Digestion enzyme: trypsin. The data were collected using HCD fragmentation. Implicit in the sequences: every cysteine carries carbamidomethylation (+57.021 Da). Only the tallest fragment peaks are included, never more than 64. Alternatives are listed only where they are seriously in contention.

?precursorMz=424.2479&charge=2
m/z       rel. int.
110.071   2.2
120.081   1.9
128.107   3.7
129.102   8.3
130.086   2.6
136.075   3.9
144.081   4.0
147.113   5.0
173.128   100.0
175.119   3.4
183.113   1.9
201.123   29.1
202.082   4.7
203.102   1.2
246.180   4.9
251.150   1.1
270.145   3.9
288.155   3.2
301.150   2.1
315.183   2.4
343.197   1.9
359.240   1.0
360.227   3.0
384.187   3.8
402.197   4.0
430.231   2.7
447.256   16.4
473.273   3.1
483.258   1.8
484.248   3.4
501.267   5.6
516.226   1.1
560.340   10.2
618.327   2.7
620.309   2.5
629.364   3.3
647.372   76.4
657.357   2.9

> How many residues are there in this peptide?
Residues: 8.

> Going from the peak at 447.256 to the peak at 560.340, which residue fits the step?
The gap comes to 113.084. The residue that fits is leucine or isoleucine (L/I), residue mass 113.084.

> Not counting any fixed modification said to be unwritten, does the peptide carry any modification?
No.

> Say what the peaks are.
147.113 y1 +K; 246.180 y2 +V; 360.227 y3 +N; 447.256 y4 +S; 560.340 y5 +L; 647.372 y6 +S; 201.123 b2 +SL; 288.155 b3 +S; 129.102 y1-H2O; 130.086 y1-NH3; 343.197 y3-NH3; 430.231 y4-NH3; 629.364 y6-H2O; 315.183 y6-H2O++; 183.113 b2-H2O; 270.145 b3-H2O; 173.128 a2; 202.082 internal SN; 301.150 internal SNV; 402.197 internal SLSN

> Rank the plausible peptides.
SLSLSNVK (confidence 0.99)

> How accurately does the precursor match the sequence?
Against the calculated m/z of 424.2478, the error is +0.2 ppm.